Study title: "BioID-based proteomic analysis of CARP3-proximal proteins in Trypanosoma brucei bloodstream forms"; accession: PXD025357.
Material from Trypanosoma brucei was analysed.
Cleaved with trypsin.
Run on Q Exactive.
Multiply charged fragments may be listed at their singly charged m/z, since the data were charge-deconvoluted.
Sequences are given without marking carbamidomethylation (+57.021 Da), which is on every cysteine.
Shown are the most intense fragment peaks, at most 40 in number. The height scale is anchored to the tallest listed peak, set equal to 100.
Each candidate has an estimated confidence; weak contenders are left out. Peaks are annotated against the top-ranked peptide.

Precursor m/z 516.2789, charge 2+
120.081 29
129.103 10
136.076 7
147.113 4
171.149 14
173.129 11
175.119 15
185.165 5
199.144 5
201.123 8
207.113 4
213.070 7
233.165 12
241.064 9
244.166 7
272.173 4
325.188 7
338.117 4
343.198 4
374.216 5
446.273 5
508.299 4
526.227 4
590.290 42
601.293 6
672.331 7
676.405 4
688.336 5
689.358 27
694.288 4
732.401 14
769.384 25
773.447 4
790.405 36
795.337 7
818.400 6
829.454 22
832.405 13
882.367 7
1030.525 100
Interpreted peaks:
175.119,y1
325.188,b4-H2O
343.198,b4
374.216,y3
590.290,y5
672.331,y6-NH3
689.358,y6
790.405,y7
Proposed peptide: AGITVSEAQR (prob. 99%)
Elemental formula: C42H74N14O16 | Theoretical neutral mass: 1030.5407 Da | Precursor error: +2.4 ppm | Explained intensity: 28% | Backbone bonds with an ion: 5 of 9 | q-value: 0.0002